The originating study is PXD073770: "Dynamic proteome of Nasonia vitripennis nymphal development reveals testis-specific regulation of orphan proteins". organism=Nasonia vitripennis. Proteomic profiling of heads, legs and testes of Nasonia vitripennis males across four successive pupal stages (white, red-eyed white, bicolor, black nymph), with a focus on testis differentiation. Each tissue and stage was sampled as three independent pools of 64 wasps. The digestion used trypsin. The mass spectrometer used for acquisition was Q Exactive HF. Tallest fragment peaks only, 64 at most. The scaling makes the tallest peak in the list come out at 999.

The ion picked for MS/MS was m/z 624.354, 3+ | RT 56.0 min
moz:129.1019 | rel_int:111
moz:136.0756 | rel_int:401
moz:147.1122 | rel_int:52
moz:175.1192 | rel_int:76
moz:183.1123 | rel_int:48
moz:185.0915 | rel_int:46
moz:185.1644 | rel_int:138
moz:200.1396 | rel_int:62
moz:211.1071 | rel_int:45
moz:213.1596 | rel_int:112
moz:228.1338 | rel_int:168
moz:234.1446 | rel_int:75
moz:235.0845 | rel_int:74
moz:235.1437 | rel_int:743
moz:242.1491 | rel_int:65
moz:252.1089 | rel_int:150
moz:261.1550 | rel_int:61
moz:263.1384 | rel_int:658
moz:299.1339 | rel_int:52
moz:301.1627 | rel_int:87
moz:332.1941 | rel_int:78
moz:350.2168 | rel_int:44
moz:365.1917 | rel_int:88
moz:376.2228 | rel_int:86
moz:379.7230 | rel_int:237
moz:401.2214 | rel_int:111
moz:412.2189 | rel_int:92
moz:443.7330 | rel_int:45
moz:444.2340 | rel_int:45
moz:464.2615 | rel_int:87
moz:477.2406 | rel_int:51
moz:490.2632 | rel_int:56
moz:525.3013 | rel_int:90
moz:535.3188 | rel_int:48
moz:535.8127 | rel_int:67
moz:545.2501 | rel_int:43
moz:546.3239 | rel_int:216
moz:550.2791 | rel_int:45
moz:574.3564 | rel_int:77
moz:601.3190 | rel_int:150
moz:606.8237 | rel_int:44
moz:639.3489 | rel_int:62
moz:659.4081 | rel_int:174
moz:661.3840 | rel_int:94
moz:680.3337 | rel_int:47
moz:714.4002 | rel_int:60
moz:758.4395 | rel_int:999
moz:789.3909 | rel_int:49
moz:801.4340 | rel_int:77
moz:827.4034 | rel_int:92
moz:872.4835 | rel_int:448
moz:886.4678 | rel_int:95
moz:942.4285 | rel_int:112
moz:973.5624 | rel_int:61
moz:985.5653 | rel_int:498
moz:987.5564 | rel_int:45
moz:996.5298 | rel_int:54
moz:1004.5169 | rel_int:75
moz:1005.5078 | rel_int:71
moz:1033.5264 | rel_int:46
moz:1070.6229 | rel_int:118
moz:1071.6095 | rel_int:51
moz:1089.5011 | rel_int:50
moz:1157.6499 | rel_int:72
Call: NHIVHISPSNLITIAGGK
Reliability: 99%
Matched intensity: 27%; Bonds covered: 13 of 17; Source protein: Glycerol-3-phosphate dehydrogenase (100113822, A0A7M7QC69); Organism: Nasonia vitripennis; Order not shown by the fragments: N1-H2, S9-N10, T13-I14
Annotation: y1-H2O (129.1019), y1 (147.1122), b2-NH3 (235.0845), internal-IAG (242.1491), b2 (252.1089), y3 (261.1550), internal-PSN (299.1339), b5(2+) (301.1627), y4 (332.1941), internal-HIV (350.2168), b3 (365.1917), b7(2+) (401.2214), internal-PSNL (412.2189), b4 (464.2615), internal-PSNLI (525.3013), y11(2+) (535.8127), y6 (546.3239), b10(2+) (550.2791), b5 (601.3190), b11(2+) (606.8237), y7 (659.4081), b6 (714.4002), b7 (801.4340), y10 (973.5624), y11 (1070.6229), y12 (1157.6499)
Apparently also in the isolation window: YVINPSGGLISK [z=2] - y2 (234.1446), b2 (263.1384), b3 (376.2228), b4 (490.2632), y6 (574.3564), y7 (661.3840), y8 (758.4395), y9 (872.4835), y10 (985.5653)